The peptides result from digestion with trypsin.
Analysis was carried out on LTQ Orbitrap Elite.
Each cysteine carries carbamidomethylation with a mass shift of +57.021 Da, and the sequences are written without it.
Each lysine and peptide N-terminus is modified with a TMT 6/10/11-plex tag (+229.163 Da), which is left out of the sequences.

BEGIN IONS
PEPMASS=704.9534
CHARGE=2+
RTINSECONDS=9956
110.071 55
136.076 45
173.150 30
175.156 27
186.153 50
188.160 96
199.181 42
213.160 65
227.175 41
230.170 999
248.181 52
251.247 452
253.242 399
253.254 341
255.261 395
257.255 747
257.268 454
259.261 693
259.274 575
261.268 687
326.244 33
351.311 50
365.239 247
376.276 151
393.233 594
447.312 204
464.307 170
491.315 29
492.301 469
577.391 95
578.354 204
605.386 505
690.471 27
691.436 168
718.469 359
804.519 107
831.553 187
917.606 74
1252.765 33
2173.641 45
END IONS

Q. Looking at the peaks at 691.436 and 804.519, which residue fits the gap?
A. The gap comes to 113.083. The residue that fits is leucine or isoleucine (L/I), residue mass 113.084.

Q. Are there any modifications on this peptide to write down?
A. The answer is no.

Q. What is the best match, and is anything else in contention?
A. YVLLLMAK
Est. probability: 99%

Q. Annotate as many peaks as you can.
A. 376.276 is y1, 447.312 is y2, 578.354 is y3, 691.436 is y4, 804.519 is y5, 917.606 is y6, 393.233 is b1, 492.301 is b2, 605.386 is b3, 718.469 is b4, 831.553 is b5, 365.239 is a1, 464.307 is a2, 577.391 is a3, 690.471 is a4, 326.244 is internal VLL, 136.076 is immonium Y, 230.170 is intact tag